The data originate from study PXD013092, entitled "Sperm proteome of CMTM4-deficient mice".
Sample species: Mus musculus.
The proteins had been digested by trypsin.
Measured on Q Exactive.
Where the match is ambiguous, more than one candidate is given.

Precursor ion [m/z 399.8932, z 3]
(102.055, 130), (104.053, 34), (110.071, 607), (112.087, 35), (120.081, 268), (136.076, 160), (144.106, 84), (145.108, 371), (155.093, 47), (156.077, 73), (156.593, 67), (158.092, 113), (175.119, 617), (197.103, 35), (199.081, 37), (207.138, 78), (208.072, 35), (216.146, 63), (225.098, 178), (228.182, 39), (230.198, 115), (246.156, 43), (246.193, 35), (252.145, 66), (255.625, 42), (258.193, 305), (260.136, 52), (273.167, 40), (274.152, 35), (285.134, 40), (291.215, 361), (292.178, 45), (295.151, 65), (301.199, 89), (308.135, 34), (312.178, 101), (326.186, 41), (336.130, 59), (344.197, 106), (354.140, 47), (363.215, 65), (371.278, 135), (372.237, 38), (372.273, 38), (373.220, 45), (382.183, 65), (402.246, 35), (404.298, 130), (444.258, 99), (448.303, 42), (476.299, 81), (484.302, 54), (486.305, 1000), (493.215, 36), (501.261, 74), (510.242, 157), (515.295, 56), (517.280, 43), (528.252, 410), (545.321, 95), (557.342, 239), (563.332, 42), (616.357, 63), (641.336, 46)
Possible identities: {"[iTRAQ4plex]-LIDALESHR": "99%"}
Chemical formula: C49[13C]3H88N15[15N]O16; Bond coverage: 7 of 8; Protein: Sulfhydryl oxidase 1 (Qsox1, Q8BND5); Residues: 153-161; Species: Mus musculus; Order not shown by the fragments: E6-S7
Assignments: 175.119 y1 +R | 312.178 y2 +H | 156.593 y2(2+) | 528.252 y4 +ES | 641.336 y5 +L | 258.193 b1 +[iTRAQ4plex]-L | 371.278 b2 +I | 486.305 b3 +D | 557.342 b4 +A | 158.092 y1-NH3 | 295.151 y2-NH3 | 382.183 y3-NH3 | 510.242 y4-H2O | 255.625 y4-H2O(2+) | 230.198 a1 | 197.103 int SH-CO | 225.098 int SH | 336.130 int ESH-H2O | 354.140 int ESH | 102.055 Imm-E | 110.071 Imm-H | 112.087 Imm-R-NH3 | 145.108 intact tag